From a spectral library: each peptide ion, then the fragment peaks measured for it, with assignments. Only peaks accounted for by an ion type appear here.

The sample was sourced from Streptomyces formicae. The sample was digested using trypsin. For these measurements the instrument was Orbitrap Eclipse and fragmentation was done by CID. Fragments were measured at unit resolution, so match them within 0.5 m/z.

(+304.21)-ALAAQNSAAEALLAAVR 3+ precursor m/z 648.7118
	274.22=16 (y2)
	345.22=46 (y3)
	416.29=79 (y4)
	417.21=8 (y4 M+1)
	507.27=56 (b8-H2O++)
	516.28=15 (b8++)
	529.37=37 (y5)
	530.35=7 (y5 M+1)
	542.94=7 (b9-H2O++)
	551.85=37 (b9++)
	560.39=13 (b3)
	607.37=15 (b10-H2O++)
	613.47=12 (b4-H2O)
	616.52=41 (b10++)
	631.36=14 (b4)
	642.44=19 (y6)
	708.41=75 (b12++)
	713.54=22 (y7)
	759.48=10 (b5)
	764.89=100 (b13++)
	800.50=84 (b14++)
	835.93=46 (b15++)
	842.53=21 (y8)
	843.47=10 (y8 M+1)
	873.49=6 (b6)
	885.51=25 (b16++)
	913.59=34 (y9)
	914.51=10 (y9 M+1)
	984.53=12 (y10)
	985.53=7 (y10 M+1)
	1031.50=8 (b8)
Chance of being right: 0.99

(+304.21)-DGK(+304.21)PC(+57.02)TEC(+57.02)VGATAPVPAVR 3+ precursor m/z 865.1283
	420.15=48 (b1)
	442.23=35 (y4)
	455.22=37 (b3++)
	634.29=14 (b6++)
	638.44=72 (y6)
	639.39=20 (y6 M+1)
	698.81=30 (b7++)
	709.45=36 (y7)
	778.80=65 (b8++)
	810.58=45 (y8)
	811.52=14 (y8 M+1)
	828.35=96 (b9++)
	881.59=17 (a3 or y9)
	892.41=30 (b11++)
	909.52=21 (b3)
	933.95=21 (b12-H2O++)
	938.54=100 (y10)
	939.51=28 (y10 M+1)
	942.85=32 (b12++)
	969.47=30 (b13-H2O++)
	978.45=52 (b13++)
	1037.58=27 (y11)
	1076.52=31 (b15++)
	1087.52=94 (y18++)
	1197.62=39 (y12)
	1198.59=19 (y12 M+1)
	1210.60=26 (b18++)
	1684.74=44 (y16)
	1685.77=40 (y16 M+1)
Chance of being right: 0.99